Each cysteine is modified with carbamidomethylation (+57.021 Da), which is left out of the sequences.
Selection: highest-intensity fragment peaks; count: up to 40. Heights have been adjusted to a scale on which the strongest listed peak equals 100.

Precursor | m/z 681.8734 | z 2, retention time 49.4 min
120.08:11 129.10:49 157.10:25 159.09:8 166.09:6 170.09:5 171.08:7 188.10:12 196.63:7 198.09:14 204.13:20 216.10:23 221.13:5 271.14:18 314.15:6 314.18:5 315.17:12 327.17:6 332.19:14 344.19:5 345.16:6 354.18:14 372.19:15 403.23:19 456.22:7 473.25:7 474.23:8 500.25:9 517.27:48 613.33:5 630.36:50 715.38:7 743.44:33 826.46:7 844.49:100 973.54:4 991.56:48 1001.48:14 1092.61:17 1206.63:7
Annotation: 204.13 [y2], 332.19 [y3], 403.23 [y4], 517.27 [y5], 630.36 [y6], 743.44 [y7], 844.49 [y8], 991.56 [y9], 1092.61 [y10], 157.10 [b2], 271.14 [b3], 372.19 [b4], 314.18 [y3-H2O], 315.17 [y3-NH3], 500.25 [y5-NH3], 613.33 [y6-NH3], 973.54 [y9-H2O], 354.18 [b4-H2O], 715.38 [b7-H2O], 129.10 [a2], 344.19 [a4], 188.10 [int NT-CO], 198.09 [int NT-H2O], 216.10 [int NT], 314.15 [int NAQ], 120.08 [F immonium]
Best candidate: GVNTFTLINAQGK (99%)
Mods: none
Theoretical neutral mass: 1361.7303 Da
Error: +1.4 ppm
Explained intensity: 85%
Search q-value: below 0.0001
From protein: Catalase (SMACR_04557, A0A8S8ZIV8)
Position in protein: 266-278
Protein's organism: Sordaria macrospora
Measured neutral mass: 1361.732 Da
Termini: one end was not made by the enzyme

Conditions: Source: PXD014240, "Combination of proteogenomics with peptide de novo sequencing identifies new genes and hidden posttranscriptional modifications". Organism of origin: Sordaria macrospora. Digestion enzyme: trypsin.